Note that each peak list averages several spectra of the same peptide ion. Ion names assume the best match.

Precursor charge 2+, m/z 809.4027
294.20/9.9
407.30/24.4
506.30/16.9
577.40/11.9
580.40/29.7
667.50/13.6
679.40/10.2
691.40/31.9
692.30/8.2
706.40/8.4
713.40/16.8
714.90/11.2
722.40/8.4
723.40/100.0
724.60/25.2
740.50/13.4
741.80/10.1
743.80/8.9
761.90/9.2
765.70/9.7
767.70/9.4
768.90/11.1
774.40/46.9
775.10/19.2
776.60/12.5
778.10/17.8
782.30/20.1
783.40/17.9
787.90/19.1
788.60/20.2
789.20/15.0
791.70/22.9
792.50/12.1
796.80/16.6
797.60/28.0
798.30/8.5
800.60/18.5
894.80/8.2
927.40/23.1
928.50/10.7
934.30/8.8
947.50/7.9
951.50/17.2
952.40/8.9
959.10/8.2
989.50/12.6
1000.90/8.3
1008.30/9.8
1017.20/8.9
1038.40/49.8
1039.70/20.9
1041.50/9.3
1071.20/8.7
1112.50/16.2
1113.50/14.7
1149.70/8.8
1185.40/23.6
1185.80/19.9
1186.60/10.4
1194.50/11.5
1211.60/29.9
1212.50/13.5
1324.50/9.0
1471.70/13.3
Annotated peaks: 294.20: y2 | 407.30: y3 | 506.30: y4 | 577.40: y5 | 580.40: b5 | 667.50: b6 | 691.40: y6 | 692.30: y6 isotope | 723.40: y12 2+ | 800.60: precursor-H2O 2+ | 927.40: b8 | 928.50: b8 isotope | 951.50: y8 | 952.40: y8 isotope | 1038.40: y9 | 1041.50: b9 | 1112.50: b10 | 1185.80: y10 | 1194.50: b11-NH3 | 1211.60: b11 | 1212.50: b11 isotope | 1324.50: b12 | 1471.70: b13
Candidates: {"GDPYFSFLNAVLM[Oxidation]K": "99%"}
Modifications: oxidation on M13
Molecular formula: C76H112N16O21S
Backbone bonds with an ion: 10 of 13
Protein's organism: Schizosaccharomyces pombe
Residues whose order the peaks leave open: G1-D2, P3-Y4, F7-L8

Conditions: Sample from Schizosaccharomyces pombe. Fragmentation was done with CID. Expect fragment mass errors of up to 0.5 m/z.